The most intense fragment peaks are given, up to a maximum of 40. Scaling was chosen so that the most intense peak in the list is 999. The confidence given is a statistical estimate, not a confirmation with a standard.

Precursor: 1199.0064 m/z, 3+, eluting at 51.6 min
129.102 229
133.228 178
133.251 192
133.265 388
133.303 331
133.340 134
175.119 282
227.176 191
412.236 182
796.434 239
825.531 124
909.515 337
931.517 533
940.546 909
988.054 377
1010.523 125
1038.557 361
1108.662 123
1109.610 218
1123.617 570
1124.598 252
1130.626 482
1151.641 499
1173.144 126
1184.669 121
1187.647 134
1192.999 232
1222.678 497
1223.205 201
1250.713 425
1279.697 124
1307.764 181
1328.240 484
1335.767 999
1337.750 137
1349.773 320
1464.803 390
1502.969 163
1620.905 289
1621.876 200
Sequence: ILITVERDPANLPWKDLGVDVVLESTGLFTKR (prob. 0.90)
Molecular formula: C164H268N42O48
Calculated monoisotopic mass: 3593.9821 Da
Share of listed intensity explained: 73%
Taxon: Akkermansia muciniphila
Observed mass: 3593.997 Da
Ions assigned:
1335.77 b12
940.55 b8
1123.62 b20++
931.52 b16++
1151.64 y10
1222.68 b11
1328.24 y24++
1130.63 y20++
1250.71 y11
1464.80 y13
988.05 b17++
1038.56 y9
909.52 y8
1349.77 y12
1620.91 y15
175.12 y1
1193.00 precursor-H2O+++
227.18 b2
412.24 int(PWK)
1307.76 a12
1173.14 b21++
825.53 b7
1279.70 y23++

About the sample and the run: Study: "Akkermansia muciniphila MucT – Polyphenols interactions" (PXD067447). The sample was obtained from Akkermansia muciniphila ATCC BAA-835. Experimental condition: strain: MucT (ATCC BAA-835); material: cells; medium: basal medium; treatment: vehicle control; time: 21 h. Enzyme used for proteolysis: trypsin. How were the spectra acquired? On Orbitrap Exploris 480, using HCD.